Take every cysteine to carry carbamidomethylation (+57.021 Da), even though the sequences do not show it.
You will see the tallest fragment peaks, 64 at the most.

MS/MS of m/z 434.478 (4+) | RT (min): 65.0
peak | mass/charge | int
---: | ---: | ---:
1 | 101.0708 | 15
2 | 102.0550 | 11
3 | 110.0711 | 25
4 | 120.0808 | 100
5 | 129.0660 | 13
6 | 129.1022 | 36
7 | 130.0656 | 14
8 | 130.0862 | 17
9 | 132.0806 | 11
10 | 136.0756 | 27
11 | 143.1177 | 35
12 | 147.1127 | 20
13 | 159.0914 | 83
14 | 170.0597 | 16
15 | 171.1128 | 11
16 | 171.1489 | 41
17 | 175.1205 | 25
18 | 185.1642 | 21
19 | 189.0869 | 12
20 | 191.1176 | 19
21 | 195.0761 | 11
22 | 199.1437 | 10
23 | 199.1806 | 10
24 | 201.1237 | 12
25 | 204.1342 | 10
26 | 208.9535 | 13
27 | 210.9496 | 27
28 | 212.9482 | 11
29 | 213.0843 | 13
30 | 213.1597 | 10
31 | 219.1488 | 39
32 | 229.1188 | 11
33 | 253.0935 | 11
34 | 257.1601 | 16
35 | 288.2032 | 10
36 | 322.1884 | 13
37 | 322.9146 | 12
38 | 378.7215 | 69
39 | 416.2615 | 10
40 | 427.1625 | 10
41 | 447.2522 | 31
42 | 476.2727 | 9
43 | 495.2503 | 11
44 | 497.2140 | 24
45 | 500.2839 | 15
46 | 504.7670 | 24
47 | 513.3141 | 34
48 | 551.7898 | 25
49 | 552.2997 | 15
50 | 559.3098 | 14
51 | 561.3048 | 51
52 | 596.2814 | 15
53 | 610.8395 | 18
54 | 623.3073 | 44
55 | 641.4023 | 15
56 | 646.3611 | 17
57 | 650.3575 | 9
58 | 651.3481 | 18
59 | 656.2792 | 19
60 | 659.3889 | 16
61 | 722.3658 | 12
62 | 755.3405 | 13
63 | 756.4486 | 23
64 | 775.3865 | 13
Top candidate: QEWAVLDHDKPGLAR 99%
Modified residues: none
Bond coverage: 10 of 14
Order taken from the database: Q1-W3, G12-A14
Ions assigned:
imm. W 159.09
y7++ 378.72
y10++ 561.30
y5 513.31
y8++ 447.25
imm. H 110.07
y1 175.12
y9++ 504.77
b4-H2O 497.21
y7 756.45
y11++ 610.84
y12++ 646.36
y5++ 257.16
y10-H2O++ 552.30
b5-H2O 596.28
y6 641.40
a1 101.07
imm. E 102.06
b3-NH3 427.16
y4 416.26

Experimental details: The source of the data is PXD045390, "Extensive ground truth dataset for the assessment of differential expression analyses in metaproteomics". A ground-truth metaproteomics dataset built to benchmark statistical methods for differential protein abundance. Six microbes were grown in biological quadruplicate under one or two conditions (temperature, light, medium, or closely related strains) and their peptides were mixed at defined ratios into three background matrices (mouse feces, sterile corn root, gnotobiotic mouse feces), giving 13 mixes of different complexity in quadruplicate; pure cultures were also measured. The sample was digested using trypsin. Mass spectrometer: Orbitrap Exploris 480. Fragmentation method: HCD.